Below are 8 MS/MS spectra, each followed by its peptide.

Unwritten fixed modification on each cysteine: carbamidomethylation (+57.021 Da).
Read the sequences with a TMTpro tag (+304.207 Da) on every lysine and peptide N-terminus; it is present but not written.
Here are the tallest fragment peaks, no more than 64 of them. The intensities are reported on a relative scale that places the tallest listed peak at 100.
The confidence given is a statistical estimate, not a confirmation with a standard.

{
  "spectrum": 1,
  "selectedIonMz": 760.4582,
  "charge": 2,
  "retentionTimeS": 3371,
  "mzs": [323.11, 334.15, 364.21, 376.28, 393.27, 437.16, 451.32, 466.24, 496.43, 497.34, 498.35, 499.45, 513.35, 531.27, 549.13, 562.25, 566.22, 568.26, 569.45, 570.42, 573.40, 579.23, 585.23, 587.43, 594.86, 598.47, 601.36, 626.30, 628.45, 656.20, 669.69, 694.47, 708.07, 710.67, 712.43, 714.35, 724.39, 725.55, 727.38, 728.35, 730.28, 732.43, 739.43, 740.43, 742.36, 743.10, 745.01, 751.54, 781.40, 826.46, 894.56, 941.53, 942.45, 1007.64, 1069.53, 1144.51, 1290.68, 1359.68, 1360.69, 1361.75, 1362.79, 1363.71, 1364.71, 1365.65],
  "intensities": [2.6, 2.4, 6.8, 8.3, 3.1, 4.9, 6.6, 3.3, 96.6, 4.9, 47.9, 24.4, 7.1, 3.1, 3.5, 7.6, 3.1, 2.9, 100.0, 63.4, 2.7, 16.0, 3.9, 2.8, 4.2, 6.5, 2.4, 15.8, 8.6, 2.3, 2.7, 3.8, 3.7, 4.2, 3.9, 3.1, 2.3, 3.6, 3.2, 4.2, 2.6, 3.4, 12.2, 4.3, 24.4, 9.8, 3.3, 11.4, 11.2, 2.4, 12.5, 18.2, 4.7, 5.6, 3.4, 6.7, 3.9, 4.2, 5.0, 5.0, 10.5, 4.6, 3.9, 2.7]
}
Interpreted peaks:
y1 +K: 451.32
y2 +Q: 579.23
y3 +D: 694.47
y4 +S: 781.40
y5 +I: 894.56
y6 +I: 1007.64
b1 +A: 376.28
b2 +H: 513.35
b3 +I: 626.30
b4 +I: 739.43
b5 +S: 826.46
b6 +D: 941.53
b7 +Q: 1069.53
y2-NH3: 562.25
a3: 598.47
precursor-H2O++: 751.54
b4 isotope: 740.43
b6 isotope: 942.45
Potential peptides:
  AHIISDQK (99%)
Matched intensity: 23%
Protein match: Cullin-4B (CUL4B, Q13620)

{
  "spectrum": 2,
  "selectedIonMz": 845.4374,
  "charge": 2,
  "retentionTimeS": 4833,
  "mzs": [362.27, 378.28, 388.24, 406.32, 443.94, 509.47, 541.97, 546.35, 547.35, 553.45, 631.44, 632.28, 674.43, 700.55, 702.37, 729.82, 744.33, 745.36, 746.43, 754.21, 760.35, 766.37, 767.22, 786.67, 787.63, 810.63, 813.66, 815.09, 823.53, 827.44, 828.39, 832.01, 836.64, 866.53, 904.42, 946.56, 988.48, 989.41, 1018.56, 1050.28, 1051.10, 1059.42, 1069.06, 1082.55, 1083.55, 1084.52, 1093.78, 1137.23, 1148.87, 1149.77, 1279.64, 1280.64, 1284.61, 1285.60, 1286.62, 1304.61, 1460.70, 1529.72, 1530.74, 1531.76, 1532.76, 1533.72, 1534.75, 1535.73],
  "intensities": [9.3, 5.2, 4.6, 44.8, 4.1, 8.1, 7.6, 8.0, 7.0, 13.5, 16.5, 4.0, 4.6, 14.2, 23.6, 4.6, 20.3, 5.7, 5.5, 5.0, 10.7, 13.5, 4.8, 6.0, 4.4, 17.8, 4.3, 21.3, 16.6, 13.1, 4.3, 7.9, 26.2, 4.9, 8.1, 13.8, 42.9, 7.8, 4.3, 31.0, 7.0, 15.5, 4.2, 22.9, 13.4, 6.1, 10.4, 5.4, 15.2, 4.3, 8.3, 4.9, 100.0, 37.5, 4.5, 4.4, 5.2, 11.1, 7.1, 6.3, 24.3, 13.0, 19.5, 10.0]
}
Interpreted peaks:
y4: 546.35
y6 +PT: 744.33
y8 +PF: 988.48
y9 +A: 1059.42
y11 +PQ: 1284.61
b1 +T: 406.32
b3 +PQ: 631.44
b4 +A: 702.37
b6 +PF: 946.56
b9 +PTC: 1304.61
a1: 378.28
a4: 674.43
precursor-H2O++: 836.64
b3 isotope: 632.28
y6 isotope: 745.36
y8 isotope: 989.41
y11 isotope: 1285.60
Potential peptides:
  TPQAPFPTCPNR (99%)
Matched intensity: 45%
Protein match: Zinc finger and BTB domain-containing protein 21 (ZBTB21, Q9ULJ3)

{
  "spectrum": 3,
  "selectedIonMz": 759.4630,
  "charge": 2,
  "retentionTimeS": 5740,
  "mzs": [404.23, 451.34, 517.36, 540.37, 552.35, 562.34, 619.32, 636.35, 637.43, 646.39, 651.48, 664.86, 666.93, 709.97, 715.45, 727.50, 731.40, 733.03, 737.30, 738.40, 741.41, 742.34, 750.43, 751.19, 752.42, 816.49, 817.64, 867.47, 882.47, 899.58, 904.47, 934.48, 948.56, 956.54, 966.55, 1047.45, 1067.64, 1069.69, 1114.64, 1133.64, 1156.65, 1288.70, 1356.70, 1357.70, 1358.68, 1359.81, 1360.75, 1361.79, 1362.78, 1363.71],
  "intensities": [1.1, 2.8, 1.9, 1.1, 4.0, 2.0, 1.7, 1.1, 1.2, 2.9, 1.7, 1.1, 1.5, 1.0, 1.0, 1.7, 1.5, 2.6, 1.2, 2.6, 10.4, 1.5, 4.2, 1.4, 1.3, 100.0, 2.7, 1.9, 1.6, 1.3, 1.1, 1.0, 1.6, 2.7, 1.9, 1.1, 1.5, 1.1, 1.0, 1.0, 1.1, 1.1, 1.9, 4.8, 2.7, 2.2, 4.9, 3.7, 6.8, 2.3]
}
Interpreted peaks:
y1 +K: 451.34
y2 +T: 552.35
y6: 956.54
a5: 738.40
precursor-H2O++: 750.43
Potential peptides:
  GSLGFTVTK (90%)
Matched intensity: 8%
Protein match: Tyrosine-protein phosphatase non-receptor type 13 (PTPN13, Q12923)

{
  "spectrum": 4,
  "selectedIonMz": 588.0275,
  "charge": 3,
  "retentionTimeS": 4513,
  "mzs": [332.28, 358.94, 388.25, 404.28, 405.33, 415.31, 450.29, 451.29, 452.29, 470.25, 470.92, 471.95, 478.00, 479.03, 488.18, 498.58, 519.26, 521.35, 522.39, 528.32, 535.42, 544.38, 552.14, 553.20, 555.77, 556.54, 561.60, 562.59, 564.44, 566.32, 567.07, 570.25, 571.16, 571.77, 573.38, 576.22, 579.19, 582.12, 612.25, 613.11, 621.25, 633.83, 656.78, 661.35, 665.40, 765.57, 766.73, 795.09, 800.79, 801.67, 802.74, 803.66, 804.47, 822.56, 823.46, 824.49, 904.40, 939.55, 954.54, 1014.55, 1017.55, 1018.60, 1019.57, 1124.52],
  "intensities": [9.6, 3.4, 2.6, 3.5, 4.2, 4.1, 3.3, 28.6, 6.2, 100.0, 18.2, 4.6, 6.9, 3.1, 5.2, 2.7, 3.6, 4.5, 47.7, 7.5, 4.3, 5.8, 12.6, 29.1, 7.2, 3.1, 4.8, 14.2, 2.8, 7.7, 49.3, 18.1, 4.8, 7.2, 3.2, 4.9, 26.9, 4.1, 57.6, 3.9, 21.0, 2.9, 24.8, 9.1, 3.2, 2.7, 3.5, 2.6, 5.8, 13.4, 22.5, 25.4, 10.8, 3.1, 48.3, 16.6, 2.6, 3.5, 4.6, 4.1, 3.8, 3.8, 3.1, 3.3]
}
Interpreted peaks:
y1 +K: 451.29
y2 +Q: 579.19
y4 +PF: 823.46
b3 +KSD: 939.55
b6++ +PFQ: 656.78
y5++ or b3++: 470.25
y1 isotope: 452.29
Potential peptides:
  KSDPFQK (85%)
  another sequence or form (15%)
Matched intensity: 30%
Protein match: HAUS augmin-like complex subunit 6 (HAUS6, Q7Z4H7)

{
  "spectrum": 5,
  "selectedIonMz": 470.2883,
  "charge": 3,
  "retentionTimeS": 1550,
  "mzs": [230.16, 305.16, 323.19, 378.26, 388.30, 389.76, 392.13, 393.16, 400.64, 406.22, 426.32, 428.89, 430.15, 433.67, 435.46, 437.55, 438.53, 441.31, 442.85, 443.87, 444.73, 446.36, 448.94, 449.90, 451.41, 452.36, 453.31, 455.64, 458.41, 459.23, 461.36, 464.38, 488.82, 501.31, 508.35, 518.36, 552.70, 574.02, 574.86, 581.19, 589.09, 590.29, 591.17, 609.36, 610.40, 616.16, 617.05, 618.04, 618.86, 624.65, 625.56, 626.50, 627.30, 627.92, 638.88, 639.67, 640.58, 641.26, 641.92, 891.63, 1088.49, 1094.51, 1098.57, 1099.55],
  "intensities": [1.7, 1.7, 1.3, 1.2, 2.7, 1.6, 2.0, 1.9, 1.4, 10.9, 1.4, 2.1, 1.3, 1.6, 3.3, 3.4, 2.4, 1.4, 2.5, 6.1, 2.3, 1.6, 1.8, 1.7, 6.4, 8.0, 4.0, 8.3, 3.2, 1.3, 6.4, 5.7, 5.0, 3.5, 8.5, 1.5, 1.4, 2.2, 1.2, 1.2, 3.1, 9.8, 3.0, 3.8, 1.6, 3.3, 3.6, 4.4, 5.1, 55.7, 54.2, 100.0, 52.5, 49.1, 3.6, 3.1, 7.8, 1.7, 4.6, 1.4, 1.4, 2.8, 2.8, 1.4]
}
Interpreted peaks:
y2 +GK: 508.35
y3 +T: 609.36
b2-NH3: 501.31
y3 isotope: 610.40
Potential peptides:
  GRPGQTGK (90%)
Matched intensity: 3%
Protein match: Liprin-alpha-1 (PPFIA1, Q13136)

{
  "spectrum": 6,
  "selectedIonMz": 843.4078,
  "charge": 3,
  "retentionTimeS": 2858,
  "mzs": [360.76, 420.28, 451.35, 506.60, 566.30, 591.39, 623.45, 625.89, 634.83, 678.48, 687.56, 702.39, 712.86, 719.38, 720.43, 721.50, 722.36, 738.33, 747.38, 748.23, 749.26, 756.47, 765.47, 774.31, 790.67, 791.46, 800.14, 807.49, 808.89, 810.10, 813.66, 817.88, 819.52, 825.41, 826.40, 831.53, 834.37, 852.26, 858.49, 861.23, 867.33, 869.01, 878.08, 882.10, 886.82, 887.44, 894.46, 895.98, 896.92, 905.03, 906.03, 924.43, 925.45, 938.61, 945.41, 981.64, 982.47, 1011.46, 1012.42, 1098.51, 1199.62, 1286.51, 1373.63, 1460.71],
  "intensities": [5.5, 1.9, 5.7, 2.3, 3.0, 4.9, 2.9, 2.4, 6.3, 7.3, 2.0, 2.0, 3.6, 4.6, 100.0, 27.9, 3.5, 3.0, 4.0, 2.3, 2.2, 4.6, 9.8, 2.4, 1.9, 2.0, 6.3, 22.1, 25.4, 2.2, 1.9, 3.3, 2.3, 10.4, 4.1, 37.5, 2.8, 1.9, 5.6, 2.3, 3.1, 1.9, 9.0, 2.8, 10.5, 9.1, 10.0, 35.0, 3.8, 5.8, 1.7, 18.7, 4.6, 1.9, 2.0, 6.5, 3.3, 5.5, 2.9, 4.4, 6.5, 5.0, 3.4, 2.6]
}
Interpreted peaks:
y1 +K: 451.35
y2 +D: 566.30
y3 +G: 623.45
y4 +P: 720.43
y4++: 360.76
y5 +S: 807.49
y6 +S: 894.46
y7 +S: 981.64
y16++: 895.98
b1 +D: 420.28
b5: 738.33
b6 +S: 825.41
b7 +V: 924.43
b9 +SS: 1098.51
b10 +T: 1199.62
b11 +S: 1286.51
b12 +S: 1373.63
b13 +S: 1460.71
b15++ +SS: 817.88
b17++ +SS: 905.03
y4-H2O: 702.39
y16-H2O++: 886.82
b10-H2O++: 591.39
b11-H2O++: 634.83
b14-H2O++: 765.47
b15-H2O++: 808.89
y4 isotope: 721.50
b6 isotope: 826.40
b7 isotope: 925.45
y7 isotope: 982.47
Potential peptides:
  DSGSSSVSSTSSSSSSSPGDK (99%)
Matched intensity: 70%
Protein match: Zinc finger protein 703 (ZNF703, Q9H7S9)

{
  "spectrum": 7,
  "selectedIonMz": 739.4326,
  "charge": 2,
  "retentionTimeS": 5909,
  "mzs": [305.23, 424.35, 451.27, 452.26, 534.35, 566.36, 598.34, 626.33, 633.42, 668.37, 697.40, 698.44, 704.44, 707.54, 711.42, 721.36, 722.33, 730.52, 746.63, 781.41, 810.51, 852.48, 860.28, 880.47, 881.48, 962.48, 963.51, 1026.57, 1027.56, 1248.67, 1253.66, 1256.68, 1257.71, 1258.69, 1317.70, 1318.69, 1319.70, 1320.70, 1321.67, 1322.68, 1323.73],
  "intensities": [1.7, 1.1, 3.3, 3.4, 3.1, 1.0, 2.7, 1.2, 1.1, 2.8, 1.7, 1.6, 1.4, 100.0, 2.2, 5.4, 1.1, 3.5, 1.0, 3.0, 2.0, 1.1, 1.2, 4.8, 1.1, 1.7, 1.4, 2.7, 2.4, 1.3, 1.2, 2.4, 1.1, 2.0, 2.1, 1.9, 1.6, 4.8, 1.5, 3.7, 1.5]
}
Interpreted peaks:
y1 +K: 451.27
y2 +M(ox): 598.34
y3 +V: 697.40
y6 +SEL: 1026.57
b1 +F: 452.26
b3 +SE: 668.37
b4 +L: 781.41
b5 +V: 880.47
b6 +M(ox): 1027.56
precursor-H2O++: 730.52
b5 isotope: 881.48
Potential peptides:
  FSELVM(ox)K (90%)
Matched intensity: 17%
Protein match: Cytoskeleton-associated protein 5 (CKAP5, Q14008)

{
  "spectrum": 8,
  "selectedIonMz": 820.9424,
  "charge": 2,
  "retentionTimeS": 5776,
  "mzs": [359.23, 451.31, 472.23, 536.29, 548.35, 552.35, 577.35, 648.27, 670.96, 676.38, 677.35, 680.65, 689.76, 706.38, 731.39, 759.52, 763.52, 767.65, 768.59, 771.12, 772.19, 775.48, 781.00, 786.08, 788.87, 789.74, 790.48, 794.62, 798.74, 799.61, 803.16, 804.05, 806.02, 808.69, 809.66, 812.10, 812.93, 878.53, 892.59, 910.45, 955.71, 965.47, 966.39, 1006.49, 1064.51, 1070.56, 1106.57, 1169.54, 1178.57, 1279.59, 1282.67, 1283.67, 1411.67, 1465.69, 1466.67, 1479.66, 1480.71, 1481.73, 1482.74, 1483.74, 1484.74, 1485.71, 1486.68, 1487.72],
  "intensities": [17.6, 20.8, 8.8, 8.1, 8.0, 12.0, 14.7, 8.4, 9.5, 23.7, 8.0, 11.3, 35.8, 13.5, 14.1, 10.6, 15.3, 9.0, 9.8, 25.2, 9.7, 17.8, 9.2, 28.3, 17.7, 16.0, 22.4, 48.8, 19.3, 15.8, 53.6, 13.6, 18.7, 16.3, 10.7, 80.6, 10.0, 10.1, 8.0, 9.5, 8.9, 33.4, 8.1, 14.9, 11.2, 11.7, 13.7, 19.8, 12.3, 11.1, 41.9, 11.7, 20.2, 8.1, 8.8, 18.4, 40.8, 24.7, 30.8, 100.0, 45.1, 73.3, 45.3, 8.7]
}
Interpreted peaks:
y3 +PSR: 359.23
y4 +L: 472.23
y6 +CV: 731.39
y7 +F: 878.53
y8 +S: 965.47
y9 +V: 1064.51
y10 +N: 1178.57
y11 +T: 1279.59
b3 +GTN: 577.35
b4 +V: 676.38
b5 +S: 763.52
b6 +F: 910.45
b7 +C: 1070.56
b8 +V: 1169.54
b9 +L: 1282.67
b11 +PS: 1466.67
b6-H2O: 892.59
a4: 648.27
precursor-H2O++: 812.10
b4 isotope: 677.35
y8 isotope: 966.39
b9 isotope: 1283.67
Potential peptides:
  GTNVSFCVLPSR (99%)
Matched intensity: 29%
Protein match: Synaptojanin-1 (SYNJ1, O43426)

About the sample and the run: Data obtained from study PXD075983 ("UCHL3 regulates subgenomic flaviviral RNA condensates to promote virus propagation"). The sample comes from Homo sapiens. Sample details: strain: HEK293; material: streptavidin pulldown of cell lysate; extract: biotinylated proteins (BASU proximity labelling, streptavidin enrichment); mixed conditions: ZIKV sfRNA-BoxB or control RNA motif, Zika virus or mock infection. The digesting enzyme was trypsin. Setup: Q Exactive HF, CID. Fragment tolerance: 0.5 m/z.